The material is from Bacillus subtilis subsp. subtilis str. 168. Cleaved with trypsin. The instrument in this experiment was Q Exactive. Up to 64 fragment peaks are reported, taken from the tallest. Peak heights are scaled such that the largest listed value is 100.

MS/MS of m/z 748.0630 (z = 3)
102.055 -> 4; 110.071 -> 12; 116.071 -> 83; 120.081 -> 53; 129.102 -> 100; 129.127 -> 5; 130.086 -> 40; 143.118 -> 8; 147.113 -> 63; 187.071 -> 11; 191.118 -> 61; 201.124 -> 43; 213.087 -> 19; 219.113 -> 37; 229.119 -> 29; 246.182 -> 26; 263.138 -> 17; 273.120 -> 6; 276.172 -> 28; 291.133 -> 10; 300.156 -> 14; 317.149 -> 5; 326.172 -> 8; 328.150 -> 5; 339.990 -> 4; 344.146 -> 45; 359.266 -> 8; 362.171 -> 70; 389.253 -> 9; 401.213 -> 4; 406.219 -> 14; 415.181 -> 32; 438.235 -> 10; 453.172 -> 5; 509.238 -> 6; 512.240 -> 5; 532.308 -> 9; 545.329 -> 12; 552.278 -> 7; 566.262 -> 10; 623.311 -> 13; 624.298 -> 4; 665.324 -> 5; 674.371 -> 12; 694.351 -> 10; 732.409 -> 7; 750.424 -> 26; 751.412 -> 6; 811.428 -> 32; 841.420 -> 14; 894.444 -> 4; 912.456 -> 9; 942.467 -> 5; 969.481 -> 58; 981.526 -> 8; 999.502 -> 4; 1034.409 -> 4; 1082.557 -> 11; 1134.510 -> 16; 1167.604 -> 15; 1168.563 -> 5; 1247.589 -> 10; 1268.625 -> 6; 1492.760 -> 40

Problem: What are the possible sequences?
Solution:
* AFE[+14.0157]FKLPDIGEGIHEGEIVK, probability 90%

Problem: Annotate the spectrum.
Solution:
y1 147.113
y2 246.182
y3 359.266
y5 545.329
y6 674.371
y7 811.428
y7^2 406.219
y9 981.526
y11 1167.604
y14 1492.760
b2 219.113
b3 362.171
b4 509.238
b6 750.424
b17^2 942.467
y1-18 129.102
y1-17 130.086
b6-18 732.409
a2 191.118
int GE 187.071
int DI-28 201.124
int PD 213.087
int DI 229.119
int FE[+14.0157]-28 263.138
int FK 276.172
int FE[+14.0157] 291.133
int IGE 300.156
int LPD 326.172
int FKL 389.253
int DIGE 415.181
int HEGE 453.172
immonium E 102.055
immonium H 110.071
immonium F 120.081

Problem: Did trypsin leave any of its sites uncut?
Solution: Yes, 1: after K5.

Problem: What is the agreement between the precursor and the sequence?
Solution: Using the theoretical m/z of 748.0633, one obtains an error of -0.4 ppm.

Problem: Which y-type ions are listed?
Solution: y1, y2, y3, y5, y6, y7, y9, y11 and y14.